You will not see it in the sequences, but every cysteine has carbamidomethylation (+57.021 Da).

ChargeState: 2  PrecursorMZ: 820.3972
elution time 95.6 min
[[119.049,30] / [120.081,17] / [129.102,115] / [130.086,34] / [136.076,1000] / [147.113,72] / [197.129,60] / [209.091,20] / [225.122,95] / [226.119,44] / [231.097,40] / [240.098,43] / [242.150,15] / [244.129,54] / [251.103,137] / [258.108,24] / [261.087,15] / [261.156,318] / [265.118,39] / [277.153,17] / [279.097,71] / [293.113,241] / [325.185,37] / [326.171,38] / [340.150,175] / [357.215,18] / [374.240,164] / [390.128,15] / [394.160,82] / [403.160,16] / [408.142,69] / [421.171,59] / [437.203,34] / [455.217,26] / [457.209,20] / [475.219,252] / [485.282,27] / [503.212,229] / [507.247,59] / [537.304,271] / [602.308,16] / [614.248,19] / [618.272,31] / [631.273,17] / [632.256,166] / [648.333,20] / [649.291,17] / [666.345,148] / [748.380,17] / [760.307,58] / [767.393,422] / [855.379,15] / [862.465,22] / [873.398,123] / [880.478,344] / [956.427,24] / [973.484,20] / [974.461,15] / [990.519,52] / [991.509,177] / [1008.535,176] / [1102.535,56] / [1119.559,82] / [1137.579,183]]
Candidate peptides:
- (pyro)-QLDYEQLTEYLNK, probability 0.99
Mods: cyclisation to pyroglutamate on the N-terminus
Molecular formula: C74H110N16O26
Matched intensity: 92%
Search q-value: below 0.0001
Organism: Sordaria macrospora
Neutral mass: 1638.780 Da
Order not fixed by the main ion series: Q1-L2
Fragment matches:
* 129.102 = y1-H2O
* 130.086 = y1-NH3
* 136.076 = immonium Y
* 147.113 = y1
* 197.129 = a2
* 225.122 = b2
* 231.097 = internal TE
* 240.098 = internal EQ-H2O
* 242.150 = internal QL
* 244.129 = y2-NH3
* 251.103 = internal DY-CO
* 258.108 = internal EQ
* 261.156 = y2
* 265.118 = internal YE-CO
* 277.153 = internal YL
* 279.097 = internal DY
* 293.113 = internal YE
* 340.150 = b3
* 357.215 = y3-NH3
* 374.240 = y3
* 390.128 = internal DYE-H2O
* 394.160 = internal TEY
* 403.160 = internal YEQ-H2O
* 408.142 = internal DYE
* 421.171 = internal YEQ
* 475.219 = a4
* 503.212 = b4
* 507.247 = internal LTEY
* 537.304 = y4
* 614.248 = b5-H2O
* 632.256 = b5
* 648.333 = y5-H2O
* 666.345 = y5
* 760.307 = b6
* 767.393 = y6
* 862.465 = y7-H2O
* 873.398 = b7
* 880.478 = y7
* 956.427 = b8-H2O
* 990.519 = y8-H2O
* 991.509 = y8-NH3
* 1008.535 = y8
* 1119.559 = y9-H2O
* 1137.579 = y9

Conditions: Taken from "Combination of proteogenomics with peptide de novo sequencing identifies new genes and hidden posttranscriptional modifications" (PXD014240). Origin (species): Sordaria macrospora. Sample details: strain: R19027 (wild type); genotype: wild type; genome: PRJNA391581; material: mycelium; time: 7 days; medium: BMM liquid medium; method: trypsin digestion, pH 8. enzyme=trypsin.